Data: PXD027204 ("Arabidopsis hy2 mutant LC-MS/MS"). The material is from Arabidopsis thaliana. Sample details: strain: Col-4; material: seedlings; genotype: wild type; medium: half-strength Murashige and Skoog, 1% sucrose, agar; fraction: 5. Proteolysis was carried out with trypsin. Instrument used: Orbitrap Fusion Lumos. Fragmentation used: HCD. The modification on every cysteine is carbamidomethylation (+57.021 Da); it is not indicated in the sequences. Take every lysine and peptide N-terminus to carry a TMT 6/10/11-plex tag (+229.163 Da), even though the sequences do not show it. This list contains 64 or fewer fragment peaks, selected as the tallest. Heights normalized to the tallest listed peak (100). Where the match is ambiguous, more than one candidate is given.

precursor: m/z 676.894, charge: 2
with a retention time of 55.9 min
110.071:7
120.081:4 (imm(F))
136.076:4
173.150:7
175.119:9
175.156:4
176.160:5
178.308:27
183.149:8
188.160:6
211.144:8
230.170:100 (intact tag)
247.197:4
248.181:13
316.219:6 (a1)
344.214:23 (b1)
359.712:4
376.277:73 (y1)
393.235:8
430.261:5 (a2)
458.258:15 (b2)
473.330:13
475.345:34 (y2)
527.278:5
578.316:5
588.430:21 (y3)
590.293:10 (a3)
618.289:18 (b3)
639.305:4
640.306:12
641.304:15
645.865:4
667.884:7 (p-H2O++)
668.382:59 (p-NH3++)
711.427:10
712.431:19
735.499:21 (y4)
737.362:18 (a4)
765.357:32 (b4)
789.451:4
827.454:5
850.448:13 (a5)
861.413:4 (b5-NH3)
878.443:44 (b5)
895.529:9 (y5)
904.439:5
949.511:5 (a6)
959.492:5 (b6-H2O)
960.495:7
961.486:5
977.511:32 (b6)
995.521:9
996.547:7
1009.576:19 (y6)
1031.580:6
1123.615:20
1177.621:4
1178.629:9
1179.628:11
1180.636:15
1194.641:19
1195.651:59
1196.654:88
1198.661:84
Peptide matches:
1. NNCFLVK [very high]
Calculated monoisotopic mass: 1351.7688 Da | Matched intensity: 51% | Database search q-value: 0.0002